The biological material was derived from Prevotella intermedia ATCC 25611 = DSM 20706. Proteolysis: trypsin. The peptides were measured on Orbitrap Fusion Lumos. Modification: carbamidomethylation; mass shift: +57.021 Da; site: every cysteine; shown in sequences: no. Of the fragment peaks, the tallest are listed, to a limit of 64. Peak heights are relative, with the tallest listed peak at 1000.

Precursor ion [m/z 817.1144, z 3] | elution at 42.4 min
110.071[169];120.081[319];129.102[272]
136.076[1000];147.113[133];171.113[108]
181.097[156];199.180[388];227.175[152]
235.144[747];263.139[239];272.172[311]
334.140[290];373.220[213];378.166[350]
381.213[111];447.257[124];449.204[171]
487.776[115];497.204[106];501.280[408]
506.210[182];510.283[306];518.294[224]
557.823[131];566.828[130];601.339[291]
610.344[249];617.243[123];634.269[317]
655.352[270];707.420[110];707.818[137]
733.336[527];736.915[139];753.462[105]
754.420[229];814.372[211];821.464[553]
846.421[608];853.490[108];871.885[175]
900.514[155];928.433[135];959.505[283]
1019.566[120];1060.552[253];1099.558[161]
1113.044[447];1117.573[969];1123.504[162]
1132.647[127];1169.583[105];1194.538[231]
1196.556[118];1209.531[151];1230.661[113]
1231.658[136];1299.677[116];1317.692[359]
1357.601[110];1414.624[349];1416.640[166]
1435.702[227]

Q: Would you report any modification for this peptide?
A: None.

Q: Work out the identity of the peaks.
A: imm H (110.071) | y1-H2O (129.102) | y1 (147.113) | internal LG (171.113) | b10-H2O 2+ (501.280) | y4 (506.210) | b10 2+ (510.283) | b11-H2O 2+ (557.823) | b11 2+ (566.828) | b12-H2O 2+ (601.339) | b12 2+ (610.344) | y5-NH3 (617.243) | y5 (634.269) | b7 (707.420) | y6 (733.336) | b15-H2O 2+ (736.915) | b8 (821.464) | y7 (846.421) | y8 (959.505) | b10 (1019.566) | y9 (1060.552) | y10-H2O (1099.558) | y10 (1117.573) | b11 (1132.647) | y11 (1230.661) | y11 13C (1231.658) | y12-H2O (1299.677) | y12 (1317.692)

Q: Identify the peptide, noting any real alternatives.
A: KVHLSAANPTLSLGTILVQDDEK
Match probability: 99%
Likely co-fragmented peptide: LIEQLRPYCFDYVVHAAGATK (3+, m/z 817.75): b2 (227.175) | y5 (447.257) | y6 (518.294) | y7 (655.352) | b6 (753.462) | y8 (754.420) | y9 (853.490) | b11 (1435.702)